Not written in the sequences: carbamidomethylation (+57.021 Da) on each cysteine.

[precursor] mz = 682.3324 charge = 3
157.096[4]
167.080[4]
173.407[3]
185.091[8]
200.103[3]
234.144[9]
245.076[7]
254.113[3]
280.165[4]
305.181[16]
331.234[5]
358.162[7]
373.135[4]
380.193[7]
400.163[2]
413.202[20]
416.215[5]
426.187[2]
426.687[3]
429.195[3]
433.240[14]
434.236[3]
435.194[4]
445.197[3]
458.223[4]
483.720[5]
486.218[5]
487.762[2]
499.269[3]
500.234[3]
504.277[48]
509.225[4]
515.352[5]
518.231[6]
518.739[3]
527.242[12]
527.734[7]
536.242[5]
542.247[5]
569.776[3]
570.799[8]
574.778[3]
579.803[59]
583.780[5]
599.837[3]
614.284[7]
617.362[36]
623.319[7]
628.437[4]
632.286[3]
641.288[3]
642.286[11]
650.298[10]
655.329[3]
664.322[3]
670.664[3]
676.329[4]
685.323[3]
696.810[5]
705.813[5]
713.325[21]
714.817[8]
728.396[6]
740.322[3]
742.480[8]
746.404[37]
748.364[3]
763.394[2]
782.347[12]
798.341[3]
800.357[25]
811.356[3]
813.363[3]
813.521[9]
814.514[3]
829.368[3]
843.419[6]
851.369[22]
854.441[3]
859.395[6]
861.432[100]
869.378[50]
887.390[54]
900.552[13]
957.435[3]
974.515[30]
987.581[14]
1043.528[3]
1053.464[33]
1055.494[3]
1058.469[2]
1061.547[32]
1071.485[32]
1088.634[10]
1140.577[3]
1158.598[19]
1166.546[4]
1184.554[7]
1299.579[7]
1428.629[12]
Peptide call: LEHFDASSPSLDEIAQASK [99%]
Mods: none
Monoisotopic mass: 2043.9749 Da
Matched intensity: 76%
Cleavages seen: 14 of 18
Source protein: Ribosome maturation factor RimP (rimP, A0A0D8FVX1)
Species: Ferrimicrobium acidiphilum
Observed mass: 2043.975 Da
Residues whose order the peaks leave open: L1-H3, F4-D5, S18-K19
Fragment annotation: 157.096 = SP-CO internal, 167.080 = SP-H2O internal, 185.091 = SP internal, 200.103 = AQ internal, 234.144 = y2, 245.076 = DE internal, 305.181 = y3, 358.162 = LDE internal, 380.193 = b3, 400.163 = HFD internal, 413.202 = PSLD internal, 416.215 = y4-NH3, 429.195 = DEIA internal, 433.240 = y4, 435.194 = b8-H2O++, 483.720 = b9-H2O++, 487.762 = y9++, 504.277 = y5, 536.242 = b10++, 542.247 = PSLDE internal, 570.799 = y11-H2O++, 579.803 = y11++, 583.780 = b11-H2O++, 617.362 = y6, 623.319 = y12++, 641.288 = b12-H2O++, 642.286 = b5, 650.298 = b12++, 655.329 = PSLDEI internal, 676.329 = parent-H2O+++, 705.813 = b13-H2O++, 713.325 = b6, 714.817 = b13++, 728.396 = y7-H2O, 746.404 = y7, 782.347 = b7-H2O, 800.357 = b7, 843.419 = y8-H2O, 859.395 = a8, 861.432 = y8, 869.378 = b8-H2O, 887.390 = b8, 974.515 = y9, 1043.528 = y10-H2O, 1053.464 = b10-H2O, 1061.547 = y10, 1158.598 = y11, 1166.546 = b11-H2O, 1184.554 = b11, 1299.579 = b12, 1428.629 = b13
Likely interfering peptide: GAQDLQGSAQTSSANLAIIAK [z=3] - 331.234 = y3, 515.352 = y5, 628.437 = y6, 742.480 = y7, 813.521 = y8, 900.552 = y9, 987.581 = y10, 1088.634 = y11

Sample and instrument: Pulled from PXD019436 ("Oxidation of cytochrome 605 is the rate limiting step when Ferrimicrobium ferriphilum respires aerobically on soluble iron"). Derived from Ferrimicrobium acidiphilum DSM 19497. Digestion protease: trypsin. Data were collected with HCD fragmentation on Orbitrap Fusion.